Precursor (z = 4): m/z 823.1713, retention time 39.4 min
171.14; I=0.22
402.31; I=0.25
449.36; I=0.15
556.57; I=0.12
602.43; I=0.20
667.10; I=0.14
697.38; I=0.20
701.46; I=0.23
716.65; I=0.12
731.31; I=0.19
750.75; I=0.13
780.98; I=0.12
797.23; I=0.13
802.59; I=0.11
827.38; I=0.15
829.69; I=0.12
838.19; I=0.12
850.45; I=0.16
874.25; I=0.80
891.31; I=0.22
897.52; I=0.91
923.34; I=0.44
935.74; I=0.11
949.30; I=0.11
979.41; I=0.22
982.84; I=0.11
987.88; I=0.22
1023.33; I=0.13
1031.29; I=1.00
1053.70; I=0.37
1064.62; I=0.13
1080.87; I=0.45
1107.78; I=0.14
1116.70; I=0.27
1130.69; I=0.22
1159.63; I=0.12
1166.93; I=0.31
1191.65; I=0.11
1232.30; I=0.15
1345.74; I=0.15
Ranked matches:
  VVSGAGMPQMTAVSQVADVAAEHGVPVIADGGIR - 99%
Calculated monoisotopic mass: 3288.6595 Da
Matched intensity: 67%
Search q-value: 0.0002
Neutral mass: 3288.656 Da
Order taken from the database: V2-M7, P8-Q9, T11-A12, A17-D18, V19-H23, G24-V25, P26-V27, I28-D30, G31-R34
What each peak is: y4 (402.31); y7 +IAD (701.46); y9 +PV (897.52); y9²⁺ (449.36); y11 +GV (1053.70); y16²⁺ (780.98); y18²⁺ +AD (874.25); y19²⁺ +V (923.34); y20²⁺ +Q (987.88); y21²⁺ +S (1031.29); y22²⁺ +V (1080.87); y24²⁺ +TA (1166.93); y25²⁺ +M (1232.30); y33³⁺ (1064.62); b7 (602.43); b9 +PQ (827.38); b12 +MTA (1130.69); y17-H2O²⁺ (829.69); a2 (171.14)

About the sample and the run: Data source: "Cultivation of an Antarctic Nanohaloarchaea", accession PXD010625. The study cultivates the Antarctic nanohaloarchaeon Candidatus Nanohaloarchaeum antarcticus and shows it depends on the haloarchaeal host Halorubrum lacusprofundi. Proteomics of an enrichment co-culture rich in the nanohaloarchaeon assessed its metabolic pathways and the very large SPEARE protein. Protein from one culture was separated by gel electrophoresis into molecular-weight slices, and each slice was analysed. Conditions of this sample: run type: fraction series; organism: Candidatus Nanohaloarchaeum antarcticus with Halorubrum lacusprofundi (enrichment co-culture); material: cells (whole cell protein extract); extract: SDS-PAGE gel slice, in-gel trypsin digest; fraction: gel slice 52-95 kDa. Proteolysis: trypsin. MS/MS acquired on Orbitrap Fusion Lumos. Expect fragment mass errors of up to 0.5 m/z.